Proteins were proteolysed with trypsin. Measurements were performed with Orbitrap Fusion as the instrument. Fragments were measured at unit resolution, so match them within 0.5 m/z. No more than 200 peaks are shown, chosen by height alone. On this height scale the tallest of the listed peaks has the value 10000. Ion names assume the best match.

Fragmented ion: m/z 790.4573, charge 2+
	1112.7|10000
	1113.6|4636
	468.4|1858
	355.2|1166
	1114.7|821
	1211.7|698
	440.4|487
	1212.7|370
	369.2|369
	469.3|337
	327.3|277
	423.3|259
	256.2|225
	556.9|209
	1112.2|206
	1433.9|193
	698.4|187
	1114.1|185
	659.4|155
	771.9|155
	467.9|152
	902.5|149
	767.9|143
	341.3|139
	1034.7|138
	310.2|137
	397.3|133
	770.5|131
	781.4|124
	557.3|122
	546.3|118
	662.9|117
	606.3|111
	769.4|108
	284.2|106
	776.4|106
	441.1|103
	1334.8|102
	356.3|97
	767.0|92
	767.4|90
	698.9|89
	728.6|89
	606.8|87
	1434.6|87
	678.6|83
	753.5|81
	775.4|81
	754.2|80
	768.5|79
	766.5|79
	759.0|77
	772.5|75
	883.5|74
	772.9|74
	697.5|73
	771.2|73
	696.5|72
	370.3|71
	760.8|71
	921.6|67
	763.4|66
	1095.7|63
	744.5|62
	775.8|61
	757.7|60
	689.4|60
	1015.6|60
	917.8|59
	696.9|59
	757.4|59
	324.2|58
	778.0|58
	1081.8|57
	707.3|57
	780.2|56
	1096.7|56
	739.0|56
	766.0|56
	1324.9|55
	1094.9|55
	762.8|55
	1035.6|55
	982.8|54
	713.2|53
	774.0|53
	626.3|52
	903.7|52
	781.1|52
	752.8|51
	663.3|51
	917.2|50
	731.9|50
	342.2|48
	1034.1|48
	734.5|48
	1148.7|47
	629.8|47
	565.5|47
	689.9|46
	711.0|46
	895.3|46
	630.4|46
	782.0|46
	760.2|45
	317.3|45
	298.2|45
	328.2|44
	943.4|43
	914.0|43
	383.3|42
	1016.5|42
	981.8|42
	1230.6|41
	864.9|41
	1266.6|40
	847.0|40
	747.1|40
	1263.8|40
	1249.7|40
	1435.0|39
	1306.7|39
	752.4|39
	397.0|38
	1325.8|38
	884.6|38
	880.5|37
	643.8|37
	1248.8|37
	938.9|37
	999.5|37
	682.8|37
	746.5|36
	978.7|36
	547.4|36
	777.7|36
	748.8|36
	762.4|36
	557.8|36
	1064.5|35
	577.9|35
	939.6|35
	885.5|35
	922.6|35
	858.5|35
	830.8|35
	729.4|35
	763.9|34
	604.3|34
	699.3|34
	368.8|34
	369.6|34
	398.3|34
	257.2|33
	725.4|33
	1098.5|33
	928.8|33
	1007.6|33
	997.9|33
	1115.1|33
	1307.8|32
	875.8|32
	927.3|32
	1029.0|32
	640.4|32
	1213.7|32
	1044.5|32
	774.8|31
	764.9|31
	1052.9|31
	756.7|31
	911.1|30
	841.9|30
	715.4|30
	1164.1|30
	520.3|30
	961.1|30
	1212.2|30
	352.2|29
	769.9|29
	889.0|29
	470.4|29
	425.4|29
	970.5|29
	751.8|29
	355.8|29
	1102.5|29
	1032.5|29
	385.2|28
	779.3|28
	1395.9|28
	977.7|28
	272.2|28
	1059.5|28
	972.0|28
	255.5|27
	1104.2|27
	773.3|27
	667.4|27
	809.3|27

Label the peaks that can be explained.
1112.7 = y10 | 1113.6 = y10 iso1 | 468.4 = b5 | 1211.7 = y11 | 440.4 = a5 | 369.2 = b4 | 469.3 = b5 iso1 | 256.2 = b3 | 556.9 = y10^2

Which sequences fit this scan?
IAALVPLDQLNDAVK
Certainty: almost certain
Could also be: none

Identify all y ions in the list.
y10 and y11.

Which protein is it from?
aspartate kinase (Blon_0165, B7GT71, Bifidobacterium longum), residues 151 to 165.